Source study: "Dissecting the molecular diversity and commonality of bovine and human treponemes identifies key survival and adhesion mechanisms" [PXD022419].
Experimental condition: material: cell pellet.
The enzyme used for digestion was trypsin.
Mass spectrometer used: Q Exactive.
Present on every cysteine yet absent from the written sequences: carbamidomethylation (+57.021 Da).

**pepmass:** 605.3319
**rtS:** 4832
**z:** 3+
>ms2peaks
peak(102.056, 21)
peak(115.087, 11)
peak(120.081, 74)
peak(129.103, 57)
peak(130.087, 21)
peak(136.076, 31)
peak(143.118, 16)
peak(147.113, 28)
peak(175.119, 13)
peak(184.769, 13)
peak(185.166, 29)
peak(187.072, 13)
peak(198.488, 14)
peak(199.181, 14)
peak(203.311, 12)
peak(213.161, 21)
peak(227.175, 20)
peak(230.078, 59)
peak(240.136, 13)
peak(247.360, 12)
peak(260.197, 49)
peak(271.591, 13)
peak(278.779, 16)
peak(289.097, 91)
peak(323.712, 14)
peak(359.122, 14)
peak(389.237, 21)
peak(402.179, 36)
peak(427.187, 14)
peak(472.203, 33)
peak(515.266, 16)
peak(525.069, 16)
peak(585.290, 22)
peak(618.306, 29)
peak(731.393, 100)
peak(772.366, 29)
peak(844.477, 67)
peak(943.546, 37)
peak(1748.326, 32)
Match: CGALLGEAVVILNDELK (confident, 99%)
Formula: C79H136N20O26S | Theoretical neutral mass: 1812.9655 Da | Share of listed intensity explained: 71% | Protein match: Aminotransferase class V-fold PLP-dependent enzyme (FUT82_07715, A0A0B7GV82) | Position in protein: 207-223
Assignments: 147.113 = y1; 260.197 = y2; 389.237 = y3; 618.306 = y5; 731.393 = y6; 844.477 = y7; 943.546 = y8; 289.097 = b3; 402.179 = b4; 515.266 = b5; 772.366 = b8; 129.103 = y1-18; 130.087 = y1-17; 185.166 = VI-28 internal; 187.072 = GE internal; 199.181 = LL-28 internal; 213.161 = VI internal; 227.175 = LL internal; 230.078 = ND internal; 359.122 = NDE internal; 472.203 = LNDE internal; 102.056 = imm. E